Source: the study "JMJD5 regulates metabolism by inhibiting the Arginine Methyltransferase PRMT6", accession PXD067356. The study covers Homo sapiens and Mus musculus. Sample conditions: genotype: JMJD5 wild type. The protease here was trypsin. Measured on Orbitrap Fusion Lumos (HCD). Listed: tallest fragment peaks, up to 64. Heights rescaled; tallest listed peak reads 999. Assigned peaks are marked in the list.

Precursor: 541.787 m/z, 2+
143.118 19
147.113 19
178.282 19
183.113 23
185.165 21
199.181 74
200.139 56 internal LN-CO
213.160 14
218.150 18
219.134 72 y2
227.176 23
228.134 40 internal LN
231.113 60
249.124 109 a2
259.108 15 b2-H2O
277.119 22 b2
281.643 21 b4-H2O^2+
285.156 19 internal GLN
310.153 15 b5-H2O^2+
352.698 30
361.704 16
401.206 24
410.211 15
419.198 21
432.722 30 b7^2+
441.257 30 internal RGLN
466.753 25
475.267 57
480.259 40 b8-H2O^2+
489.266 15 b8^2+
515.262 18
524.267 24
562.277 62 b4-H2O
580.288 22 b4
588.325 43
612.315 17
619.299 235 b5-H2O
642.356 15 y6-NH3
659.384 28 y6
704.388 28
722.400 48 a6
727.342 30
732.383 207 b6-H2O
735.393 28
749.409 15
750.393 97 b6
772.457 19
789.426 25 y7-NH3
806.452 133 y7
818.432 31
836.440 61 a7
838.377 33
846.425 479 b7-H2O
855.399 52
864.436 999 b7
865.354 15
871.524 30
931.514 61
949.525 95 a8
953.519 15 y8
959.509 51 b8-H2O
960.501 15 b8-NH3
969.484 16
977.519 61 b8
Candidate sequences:
1) EFFRGLNIS	99%
Share of listed intensity explained: 77%
Bonds covered: 7 of 8
Organism: Homo sapiens
Observed mass: 1081.559 Da